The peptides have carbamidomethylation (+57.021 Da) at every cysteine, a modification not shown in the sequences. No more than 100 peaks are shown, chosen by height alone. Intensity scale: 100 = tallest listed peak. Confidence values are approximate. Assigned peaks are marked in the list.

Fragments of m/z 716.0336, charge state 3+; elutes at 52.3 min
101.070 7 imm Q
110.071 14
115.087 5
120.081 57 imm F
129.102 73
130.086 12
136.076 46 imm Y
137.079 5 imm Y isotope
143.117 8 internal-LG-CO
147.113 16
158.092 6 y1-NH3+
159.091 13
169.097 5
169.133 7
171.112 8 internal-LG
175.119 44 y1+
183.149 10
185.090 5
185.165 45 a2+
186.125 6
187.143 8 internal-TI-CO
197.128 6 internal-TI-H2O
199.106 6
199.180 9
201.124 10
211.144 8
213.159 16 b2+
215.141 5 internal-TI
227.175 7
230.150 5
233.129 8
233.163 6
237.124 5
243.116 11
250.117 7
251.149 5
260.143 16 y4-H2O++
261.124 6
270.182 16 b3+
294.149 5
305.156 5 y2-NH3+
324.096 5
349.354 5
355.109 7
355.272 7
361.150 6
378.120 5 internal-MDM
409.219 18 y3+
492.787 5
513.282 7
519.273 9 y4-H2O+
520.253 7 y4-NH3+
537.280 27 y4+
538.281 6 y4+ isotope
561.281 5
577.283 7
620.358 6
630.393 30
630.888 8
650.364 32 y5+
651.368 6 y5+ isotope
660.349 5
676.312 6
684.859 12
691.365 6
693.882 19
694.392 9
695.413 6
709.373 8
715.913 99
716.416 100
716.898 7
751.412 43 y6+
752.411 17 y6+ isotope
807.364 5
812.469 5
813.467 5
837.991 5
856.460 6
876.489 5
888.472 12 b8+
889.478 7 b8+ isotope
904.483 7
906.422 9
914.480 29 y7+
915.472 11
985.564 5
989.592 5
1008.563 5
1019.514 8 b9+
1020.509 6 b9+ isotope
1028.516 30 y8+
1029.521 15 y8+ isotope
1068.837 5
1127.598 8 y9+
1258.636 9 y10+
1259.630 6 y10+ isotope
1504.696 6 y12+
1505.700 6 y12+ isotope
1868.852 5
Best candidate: VLGLMKMDMVNYTIQSFR
Probability correct: 99%
Modifications: none; Monoisotopic mass: 2145.0785 Da; Mass error: +0.2 ppm; Precursor neutral mass: 2145.079 Da; Order not shown by the fragments: V1-L2, L4-K6, M7-D8, S16-F17

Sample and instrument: Sample details: run type: standard. The technique used to fragment the peptides was HCD. No biological sample was used; the peptides were synthesised.